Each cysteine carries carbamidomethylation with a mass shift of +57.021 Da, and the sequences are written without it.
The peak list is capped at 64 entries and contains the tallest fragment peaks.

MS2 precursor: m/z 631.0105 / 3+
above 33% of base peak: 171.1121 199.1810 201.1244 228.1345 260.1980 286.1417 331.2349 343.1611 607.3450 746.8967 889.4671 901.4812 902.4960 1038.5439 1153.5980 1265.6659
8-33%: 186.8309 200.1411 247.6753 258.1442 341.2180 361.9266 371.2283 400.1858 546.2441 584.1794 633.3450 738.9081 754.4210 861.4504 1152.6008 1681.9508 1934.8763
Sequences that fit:
1. LGDINLLNHFFFEALK	high, 99%
Chemical formula: C91H135N21O23
Calculated mass: 1890.0040 Da
Error: +3.0 ppm
Matched intensity: 72%
Cleavages seen: 12 of 15
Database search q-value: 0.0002
Order taken from the database: N5-L6, F12-E13, L15-K16
Fragment annotation: 171.11 (b2+); 200.14 (IN-CO internal); 228.13 (IN internal); 258.14 (a3+); 260.20 (y2+); 286.14 (b3+); 331.23 (y3+); 341.22 (INL internal); 343.16 (DIN internal); 400.19 (GDIN internal); 546.24 (NHFF internal); 607.35 (y5+); 633.35 (y10++); 746.90 (y12++); 754.42 (y6+); 889.47 (y15++); 901.48 (y7+); 1038.54 (y8+); 1152.60 (y9+); 1153.60 (y9+ isotope); 1265.67 (y10+)

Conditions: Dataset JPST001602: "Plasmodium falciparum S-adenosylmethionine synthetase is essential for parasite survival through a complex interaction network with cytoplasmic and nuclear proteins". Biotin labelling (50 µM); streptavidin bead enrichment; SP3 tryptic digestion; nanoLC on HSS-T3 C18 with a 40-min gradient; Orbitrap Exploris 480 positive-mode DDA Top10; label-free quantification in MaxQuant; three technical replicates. Experimental condition: organism: Plasmodium falciparum; strain: NF54; extract: streptavidin pull-down of biotinylated proteins; method: nanoLC-MS/MS Orbitrap Exploris 480 DDA positive mode. Digestion enzyme: trypsin. Precursor fragmentation: HCD.